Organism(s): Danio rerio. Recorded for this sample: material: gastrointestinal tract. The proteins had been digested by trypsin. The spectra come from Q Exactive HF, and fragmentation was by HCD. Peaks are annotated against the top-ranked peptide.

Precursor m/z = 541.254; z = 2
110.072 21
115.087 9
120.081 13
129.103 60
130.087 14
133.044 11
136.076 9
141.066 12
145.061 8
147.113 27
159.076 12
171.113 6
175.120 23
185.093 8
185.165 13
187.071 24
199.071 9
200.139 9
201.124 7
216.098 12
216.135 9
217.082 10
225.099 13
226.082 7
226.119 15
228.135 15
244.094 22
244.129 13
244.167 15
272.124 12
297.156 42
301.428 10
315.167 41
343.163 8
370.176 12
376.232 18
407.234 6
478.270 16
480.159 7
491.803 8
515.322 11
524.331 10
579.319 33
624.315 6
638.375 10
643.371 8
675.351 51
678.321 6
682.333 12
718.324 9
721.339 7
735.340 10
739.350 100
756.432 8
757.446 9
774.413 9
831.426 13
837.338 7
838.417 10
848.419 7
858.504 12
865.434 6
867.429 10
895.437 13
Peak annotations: 739.350 = y6; 129.103 = y1-H2O; 675.351 = y6-CH4SO; 315.167 = a4; 579.319 = y5; 147.113 = y1; 187.071 = b2; 244.094 = b3; 478.270 = y4; 130.087 = y1-NH3; 895.437 = y8; 216.098 = a3; 272.124 = N[Deamidated]GV internal; 370.176 = y6++; 159.076 = a2; 515.322 = y5-CH4SO; 133.044 = imm. C(cam); 838.417 = y7; 343.163 = b4; 480.159 = C[Carbamidomethyl]TAM[Oxidation] internal; 721.339 = y6-H2O; 226.082 = b3-H2O; 407.234 = y3
Top hit: AN[Deamidated]GVC[Carbamidomethyl]TAM[Oxidation]IK
Match probability: 98%
Mods: deamidation on N2, carbamidomethylation on C5 and oxidation on M8 | Share of listed intensity explained: 52% | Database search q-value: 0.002 | Taxon: Danio rerio | Order not fixed by the main ion series: A1-N2, M8-I9